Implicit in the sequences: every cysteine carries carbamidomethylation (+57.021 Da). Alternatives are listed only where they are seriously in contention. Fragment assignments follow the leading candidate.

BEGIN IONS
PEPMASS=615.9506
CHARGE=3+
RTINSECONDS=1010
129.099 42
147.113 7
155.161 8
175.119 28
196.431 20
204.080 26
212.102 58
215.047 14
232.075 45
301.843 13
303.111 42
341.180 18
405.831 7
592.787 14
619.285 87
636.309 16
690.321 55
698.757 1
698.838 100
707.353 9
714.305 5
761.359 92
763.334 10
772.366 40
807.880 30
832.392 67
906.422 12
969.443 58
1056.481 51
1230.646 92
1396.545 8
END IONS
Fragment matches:
698.838 y_13 2+
761.359 y_7
619.285 y_5
832.392 y_8
969.443 y_9
690.321 y_6
1056.481 y_10
232.075 b_2
303.111 b_3
772.366 y_14 2+
807.880 y_15 2+
175.119 y_1
204.080 a_2
341.180 internal PDK
636.309 internal PDKSHA
592.787 y_11 2+
763.334 b_15-NH3 2+
ID: ACAFPDKSHAAAPMSER
Reliability: 0.99
Other candidates: none in contention
Mods: only the fixed ones
Molecular formula: C77H120N24O25S2
Calculated monoisotopic mass: 1844.8298 Da
Precursor error: +0.1 ppm
Share of listed intensity explained: 72%
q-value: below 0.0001
Organism: Sordaria macrospora

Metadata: The sample under study is from Sordaria macrospora. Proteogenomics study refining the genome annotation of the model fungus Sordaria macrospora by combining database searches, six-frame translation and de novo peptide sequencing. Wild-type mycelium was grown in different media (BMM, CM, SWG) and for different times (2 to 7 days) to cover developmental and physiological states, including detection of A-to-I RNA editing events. Experimental condition: strain: R19027 (wild type); genotype: wild type; genome: PRJNA391581; material: mycelium; time: 7 days; medium: BMM liquid medium; method: trypsin digestion, pH 8. The peptides come from proteins digested with trypsin.